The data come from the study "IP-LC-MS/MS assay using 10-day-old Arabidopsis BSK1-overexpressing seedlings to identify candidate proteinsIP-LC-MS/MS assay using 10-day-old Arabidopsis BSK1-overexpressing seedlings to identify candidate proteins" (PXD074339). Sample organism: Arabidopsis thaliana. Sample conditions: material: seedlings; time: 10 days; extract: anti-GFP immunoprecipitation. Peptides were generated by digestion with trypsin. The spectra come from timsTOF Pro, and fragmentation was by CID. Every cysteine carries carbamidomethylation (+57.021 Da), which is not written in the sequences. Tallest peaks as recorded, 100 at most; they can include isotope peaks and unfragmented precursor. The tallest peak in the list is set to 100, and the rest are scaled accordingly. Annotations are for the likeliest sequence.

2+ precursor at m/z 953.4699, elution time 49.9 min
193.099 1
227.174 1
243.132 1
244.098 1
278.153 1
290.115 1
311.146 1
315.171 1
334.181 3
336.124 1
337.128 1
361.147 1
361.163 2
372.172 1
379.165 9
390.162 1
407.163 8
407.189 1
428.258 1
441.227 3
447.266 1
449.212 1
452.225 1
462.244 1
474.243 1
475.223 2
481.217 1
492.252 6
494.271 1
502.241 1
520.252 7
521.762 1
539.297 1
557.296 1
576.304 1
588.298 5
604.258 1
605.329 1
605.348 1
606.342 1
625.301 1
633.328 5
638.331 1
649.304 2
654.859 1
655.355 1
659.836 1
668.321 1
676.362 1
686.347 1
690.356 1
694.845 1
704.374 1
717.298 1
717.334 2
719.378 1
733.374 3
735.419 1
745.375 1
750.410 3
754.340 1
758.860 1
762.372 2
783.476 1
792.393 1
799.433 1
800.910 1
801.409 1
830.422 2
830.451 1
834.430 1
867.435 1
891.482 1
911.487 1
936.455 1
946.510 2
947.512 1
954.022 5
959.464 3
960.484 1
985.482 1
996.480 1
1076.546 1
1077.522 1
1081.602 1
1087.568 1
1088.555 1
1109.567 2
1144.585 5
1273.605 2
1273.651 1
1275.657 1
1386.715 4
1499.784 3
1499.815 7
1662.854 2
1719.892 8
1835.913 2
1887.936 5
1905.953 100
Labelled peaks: b3 = 244.098, y2 = 278.153, EGK internal = 315.171, GYI internal = 334.181, DGY internal = 336.124, a4 = 379.165, b4 = 407.163, LEGK internal = 428.258, y3 = 441.227, GYIL internal = 447.266, DGYI internal = 449.212, b9 2+ = 474.243, a5 = 492.252, b5-H2O = 502.241, b5 = 520.252, y4 = 588.298, b6 = 633.328, b12 2+ = 659.836, y5 = 717.334, b13 2+ = 733.374, y12 2+ = 750.410, b7 = 762.372, y6 = 830.422, y7 = 959.464, b10 = 1076.546, y8 = 1087.568, y9 = 1144.585, y10 = 1273.605, y11 = 1386.715, y12 = 1499.784, y13 = 1662.854, y14 = 1719.892, parent = 1905.953
Call: ADGYILEGKELEFYMK (prob. 0.99)
Theoretical neutral mass: 1904.9230 Da
Share of listed intensity explained: 75%
Bond coverage: 13 of 15
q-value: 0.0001
Residues the ladder does not order: A1-D2, M15-K16